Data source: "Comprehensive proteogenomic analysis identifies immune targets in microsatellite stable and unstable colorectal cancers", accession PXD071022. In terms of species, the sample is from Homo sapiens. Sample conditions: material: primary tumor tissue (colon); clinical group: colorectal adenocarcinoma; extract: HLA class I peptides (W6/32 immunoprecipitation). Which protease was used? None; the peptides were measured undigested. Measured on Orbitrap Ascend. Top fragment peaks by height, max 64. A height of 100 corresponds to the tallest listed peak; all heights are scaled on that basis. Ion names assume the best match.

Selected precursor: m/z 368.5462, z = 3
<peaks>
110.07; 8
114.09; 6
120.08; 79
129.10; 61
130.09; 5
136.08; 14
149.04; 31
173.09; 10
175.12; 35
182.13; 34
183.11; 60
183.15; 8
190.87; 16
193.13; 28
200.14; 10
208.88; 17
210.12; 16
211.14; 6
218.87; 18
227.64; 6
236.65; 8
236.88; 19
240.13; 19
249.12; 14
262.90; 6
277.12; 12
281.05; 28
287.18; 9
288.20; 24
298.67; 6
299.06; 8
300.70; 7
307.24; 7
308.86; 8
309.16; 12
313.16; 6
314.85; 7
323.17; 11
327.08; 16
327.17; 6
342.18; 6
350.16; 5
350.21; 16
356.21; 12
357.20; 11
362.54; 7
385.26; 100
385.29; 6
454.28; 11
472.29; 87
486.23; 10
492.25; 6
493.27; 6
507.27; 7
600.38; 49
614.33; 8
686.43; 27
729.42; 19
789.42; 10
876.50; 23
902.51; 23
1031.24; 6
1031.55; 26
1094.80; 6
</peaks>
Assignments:
385.26 → y3
472.29 → y4
120.08 → imm F
600.38 → y5
175.12 → y1
193.13 → y3 2+
288.20 → y2
876.50 → y7
729.42 → y6
210.12 → b2-H2O
249.12 → int. FE-CO
356.21 → y6-H2O 2+
277.12 → int. FE
454.28 → y4-H2O
357.20 → b3-H2O
486.23 → b4-H2O
200.14 → a2
183.15 → int. PL-CO
614.33 → b5-H2O
236.65 → y4 2+
300.70 → y5 2+
362.54 → parent-H2O 3+
227.64 → y4-H2O 2+
492.25 → int. FEKS
211.14 → int. PL
Putative peptide: QVFEKSPLR - very strong
PTMs: none; Monoisotopic mass: 1102.6135 Da; Mass error: +3.0 ppm; Explained intensity: 50%; Cleavages seen: 7 of 8; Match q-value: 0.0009; From protein: Large ribosomal subunit protein eL20 (RPL18A, Q02543)